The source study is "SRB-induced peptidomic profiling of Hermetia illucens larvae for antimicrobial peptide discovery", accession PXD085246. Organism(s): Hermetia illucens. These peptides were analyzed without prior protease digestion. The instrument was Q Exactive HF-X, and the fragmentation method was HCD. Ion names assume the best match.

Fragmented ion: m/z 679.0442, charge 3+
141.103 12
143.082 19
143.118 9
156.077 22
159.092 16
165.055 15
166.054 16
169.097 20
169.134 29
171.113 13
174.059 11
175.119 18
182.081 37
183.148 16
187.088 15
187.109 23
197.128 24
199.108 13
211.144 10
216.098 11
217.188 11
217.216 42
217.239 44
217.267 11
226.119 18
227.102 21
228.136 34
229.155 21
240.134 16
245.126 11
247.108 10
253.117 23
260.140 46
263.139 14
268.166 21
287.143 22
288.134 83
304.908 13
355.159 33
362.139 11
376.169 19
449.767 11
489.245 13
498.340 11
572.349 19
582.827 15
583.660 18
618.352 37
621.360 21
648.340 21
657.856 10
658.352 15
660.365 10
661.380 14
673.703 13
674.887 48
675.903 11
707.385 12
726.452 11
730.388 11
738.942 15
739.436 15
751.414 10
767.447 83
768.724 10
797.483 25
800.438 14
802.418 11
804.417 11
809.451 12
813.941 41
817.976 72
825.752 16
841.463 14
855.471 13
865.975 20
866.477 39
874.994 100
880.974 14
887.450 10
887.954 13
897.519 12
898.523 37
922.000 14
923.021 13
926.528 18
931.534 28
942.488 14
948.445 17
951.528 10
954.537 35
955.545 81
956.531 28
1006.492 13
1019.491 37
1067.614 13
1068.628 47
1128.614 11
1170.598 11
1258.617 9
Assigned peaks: [(175.12, "y1 +R"), (751.41, "y7"), (951.53, "y9 +TV"), (582.83, "y11^2+ +GR"), (618.35, "y12^2+ +A"), (674.89, "y13^2+ +L"), (738.94, "y14^2+ +K"), (767.45, "y15^2+ +G"), (817.98, "y16^2+ +T"), (874.99, "y17^2+ +N"), (931.53, "y18^2+ +I"), (621.36, "y18^3+"), (174.06, "b1 +(+42.01)-M"), (287.14, "b2 +I"), (800.44, "b7"), (245.13, "y2-17"), (809.45, "y16-17^2+"), (865.98, "y17-18^2+"), (866.48, "y17-17^2+"), (923.02, "y18-17^2+"), (707.39, "b13-18^2+"), (922.00, "b18-18^2+"), (216.10, "int(GAS)")]
Leading candidate: (+42.01)-MINTGKLAGRTVFITGASR
ID confidence: firm, 99%
Monoisotopic mass: 2034.1044 Da
Mass error: +3.1 ppm
Backbone bonds with an ion: 11 of 18
Protein's organism: Hermetia illucens